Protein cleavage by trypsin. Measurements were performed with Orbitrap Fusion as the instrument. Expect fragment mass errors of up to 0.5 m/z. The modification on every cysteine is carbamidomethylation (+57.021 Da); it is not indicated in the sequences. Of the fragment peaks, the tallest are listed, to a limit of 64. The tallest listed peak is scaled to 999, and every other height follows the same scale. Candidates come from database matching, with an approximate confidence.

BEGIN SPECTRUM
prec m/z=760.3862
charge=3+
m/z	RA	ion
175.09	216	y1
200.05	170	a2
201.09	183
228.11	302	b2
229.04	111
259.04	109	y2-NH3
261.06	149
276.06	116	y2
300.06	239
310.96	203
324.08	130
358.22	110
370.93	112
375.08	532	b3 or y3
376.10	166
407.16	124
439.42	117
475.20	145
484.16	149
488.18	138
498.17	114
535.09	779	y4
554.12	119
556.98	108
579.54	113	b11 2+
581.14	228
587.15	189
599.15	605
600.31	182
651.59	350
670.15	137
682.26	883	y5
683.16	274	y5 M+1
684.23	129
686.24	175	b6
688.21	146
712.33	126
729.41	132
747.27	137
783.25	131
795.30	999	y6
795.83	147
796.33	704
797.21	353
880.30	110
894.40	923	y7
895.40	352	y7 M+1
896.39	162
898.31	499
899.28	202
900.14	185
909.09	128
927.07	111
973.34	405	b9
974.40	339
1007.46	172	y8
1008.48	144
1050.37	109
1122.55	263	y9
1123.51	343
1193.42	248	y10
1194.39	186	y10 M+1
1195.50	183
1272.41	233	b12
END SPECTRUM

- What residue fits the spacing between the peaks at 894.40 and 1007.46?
  With a residue mass of 113.08, leucine or isoleucine (L/I) matches the gap of 113.06.

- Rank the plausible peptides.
  NLM[Oxidation]PLTGDDIADLVLFCVTR
Confidence: 99%

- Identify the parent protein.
  Short-chain dehydrogenase/reductase SDR (Tery_0205, Q119Y0), residues 212 to 231.

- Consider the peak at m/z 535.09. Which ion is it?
  m/z 535.09, ion y4, the last 4 residues (CVTR), charge 1+.

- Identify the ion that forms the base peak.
  Peak m/z 795.30 -> y6: the last 6 residues (LFCVTR), charge 1+.